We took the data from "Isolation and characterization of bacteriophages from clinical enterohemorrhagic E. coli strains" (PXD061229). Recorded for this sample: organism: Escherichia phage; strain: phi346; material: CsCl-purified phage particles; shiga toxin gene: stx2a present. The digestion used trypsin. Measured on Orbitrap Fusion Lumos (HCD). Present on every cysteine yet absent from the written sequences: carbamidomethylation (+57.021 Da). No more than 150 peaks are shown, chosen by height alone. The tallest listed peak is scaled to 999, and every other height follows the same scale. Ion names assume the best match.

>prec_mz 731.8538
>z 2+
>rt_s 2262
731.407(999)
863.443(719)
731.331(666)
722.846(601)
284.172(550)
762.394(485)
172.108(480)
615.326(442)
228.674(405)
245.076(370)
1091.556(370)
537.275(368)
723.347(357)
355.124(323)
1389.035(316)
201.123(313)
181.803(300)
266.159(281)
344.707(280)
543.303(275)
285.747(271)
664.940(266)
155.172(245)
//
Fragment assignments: 284.172 y2 +HK, 615.326 y5 +SIM, 762.394 y6 +F, 863.443 y7 +T, 1091.556 y9 +EV, 266.159 y2-H2O, 537.275 y9-H2O²⁺, 355.124 b4-NH3, 172.108 a2, 722.846 precursor-H2O²⁺, 201.123 internal-VT, 245.076 internal-DE, 723.347 precursor-H2O²⁺ iso1
Peptide call: QAGDEVTFSIMHK
Chance of being right: 0.90
Next best: none close
Formula: C63H99N17O21S; Calculated monoisotopic mass: 1461.6922 Da; Precursor mass error: +0.6 ppm; Matched intensity: 58%